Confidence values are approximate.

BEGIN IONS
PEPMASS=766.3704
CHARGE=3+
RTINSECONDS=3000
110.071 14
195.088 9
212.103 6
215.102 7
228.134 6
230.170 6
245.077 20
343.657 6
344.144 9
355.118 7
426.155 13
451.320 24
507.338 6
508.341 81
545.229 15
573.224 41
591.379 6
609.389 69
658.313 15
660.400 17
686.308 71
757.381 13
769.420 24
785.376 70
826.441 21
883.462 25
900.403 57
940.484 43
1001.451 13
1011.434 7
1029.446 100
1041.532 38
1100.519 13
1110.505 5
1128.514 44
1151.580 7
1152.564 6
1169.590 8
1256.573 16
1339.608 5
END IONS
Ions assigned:
mz,ion
451.320,y1
508.341,y2
609.389,y3
769.420,y4
826.441,y5
883.462,y6
940.484,y7
1041.532,y8
1169.590,y9
195.088,b2
355.118,b3
426.155,b4
573.224,b5
686.308,b6
343.657,b6 2+
785.376,b7
900.403,b8
1029.446,b9
1128.514,b10
1256.573,b11
591.379,y3-H2O
1151.580,y9-H2O
1152.564,y9-NH3
1011.434,b9-H2O
1110.505,b10-H2O
1339.608,b12-H2O
545.229,a5
658.313,a6
757.381,a7
1001.451,a9
1100.519,a10
215.102,internal-VD
228.134,internal-VQ
245.077,internal-DE
344.144,internal-VDE
110.071,immonium H
Candidate sequences:
#1 HGC(cam)AFLVDEVQTGGGC(cam)TGK(tmtpro)	very strong, 99%
Modified residues: carbamidomethylation on C3, carbamidomethylation on C16 and a TMTpro tag on K19; Chemical formula: C90[13C]7H154N26[15N]2O32S2; Matched intensity: 96%

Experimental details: Origin (species): Rattus norvegicus. Recorded for this sample: material: hippocampus; time: young adult (8 weeks old at start); tmt mix: ethanol gavage and water gavage rats; fraction: 14. Protease used: trypsin. Instrument = Q Exactive HF.